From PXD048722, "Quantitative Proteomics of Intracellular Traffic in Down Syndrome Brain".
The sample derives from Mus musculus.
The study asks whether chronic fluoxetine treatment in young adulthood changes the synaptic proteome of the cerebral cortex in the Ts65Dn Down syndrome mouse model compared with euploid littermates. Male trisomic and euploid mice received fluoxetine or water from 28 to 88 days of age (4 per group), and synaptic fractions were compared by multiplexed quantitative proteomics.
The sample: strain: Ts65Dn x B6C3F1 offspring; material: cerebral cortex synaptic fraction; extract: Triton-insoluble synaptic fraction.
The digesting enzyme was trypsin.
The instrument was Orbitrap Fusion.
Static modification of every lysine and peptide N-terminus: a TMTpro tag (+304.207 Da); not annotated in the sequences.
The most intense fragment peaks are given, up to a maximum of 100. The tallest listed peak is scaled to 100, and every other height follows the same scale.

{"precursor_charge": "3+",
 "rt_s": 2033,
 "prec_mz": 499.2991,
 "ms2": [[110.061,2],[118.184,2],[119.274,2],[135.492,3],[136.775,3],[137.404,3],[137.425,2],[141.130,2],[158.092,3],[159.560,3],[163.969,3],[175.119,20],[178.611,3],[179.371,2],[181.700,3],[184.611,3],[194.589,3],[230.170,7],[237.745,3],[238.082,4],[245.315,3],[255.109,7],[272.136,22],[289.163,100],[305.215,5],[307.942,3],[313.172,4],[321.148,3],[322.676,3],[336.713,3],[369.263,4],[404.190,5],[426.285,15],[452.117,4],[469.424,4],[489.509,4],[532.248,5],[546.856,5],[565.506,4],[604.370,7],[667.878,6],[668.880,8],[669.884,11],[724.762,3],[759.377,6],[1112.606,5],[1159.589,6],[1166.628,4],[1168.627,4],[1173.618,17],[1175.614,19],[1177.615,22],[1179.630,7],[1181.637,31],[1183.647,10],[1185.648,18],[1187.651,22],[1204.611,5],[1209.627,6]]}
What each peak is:
y1 175.119
y2 289.163
y3 404.190
y4 532.248
y6 759.377
b1++ 369.263
b2++ 426.285
b4++ 546.856
b5++ 604.370
y1-NH3 158.092
y2-NH3 272.136
intact tag 305.215
Matches:
* KNIQDNR (confident)
Share of listed intensity explained: 39%; Cleavages seen: 6 of 6; Precursor neutral mass: 1494.875 Da; Order taken from the database: none